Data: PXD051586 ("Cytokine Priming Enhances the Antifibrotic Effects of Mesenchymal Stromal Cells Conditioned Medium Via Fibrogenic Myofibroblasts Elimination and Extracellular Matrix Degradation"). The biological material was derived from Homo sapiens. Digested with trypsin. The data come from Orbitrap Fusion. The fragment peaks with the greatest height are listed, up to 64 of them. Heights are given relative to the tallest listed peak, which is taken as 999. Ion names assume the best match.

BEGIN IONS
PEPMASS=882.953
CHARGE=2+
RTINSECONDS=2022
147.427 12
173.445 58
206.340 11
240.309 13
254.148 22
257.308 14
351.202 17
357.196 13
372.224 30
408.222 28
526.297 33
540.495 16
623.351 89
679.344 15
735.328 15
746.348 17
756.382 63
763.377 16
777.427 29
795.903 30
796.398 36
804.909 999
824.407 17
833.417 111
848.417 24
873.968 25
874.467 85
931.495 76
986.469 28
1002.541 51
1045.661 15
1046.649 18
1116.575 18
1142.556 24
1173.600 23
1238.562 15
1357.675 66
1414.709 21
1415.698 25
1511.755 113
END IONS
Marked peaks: y4 (372.224); y6 (526.297); y7 (623.351); y9 (777.427); y10 (874.467); y11 (931.495); y12 (1002.541); y13 (1116.575); y14 (1173.600); y16 (1357.675); y16++ (679.344); y17 (1414.709); y18 (1511.755); y18++ (756.382); y19++ (804.909); y20++ (833.417); b3 (254.148); b4 (351.202); b5 (408.222); b9 (763.377); b14 (1142.556); y19-H2O++ (795.903); y19-NH3++ (796.398); y20-H2O++ (824.407); b9-NH3 (746.348)
Best candidate: VGPPGPSGNAGPPGPPGPAGK, confident, 99%
Modified residues: none | Elemental formula: C78H121N23O24 | Share of listed intensity explained: 87% | Bond coverage: 14 of 20 | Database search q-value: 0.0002 | Source protein: Collagen alpha-1(I) chain (COL1A1, P02452) | Neutral mass: 1763.891 Da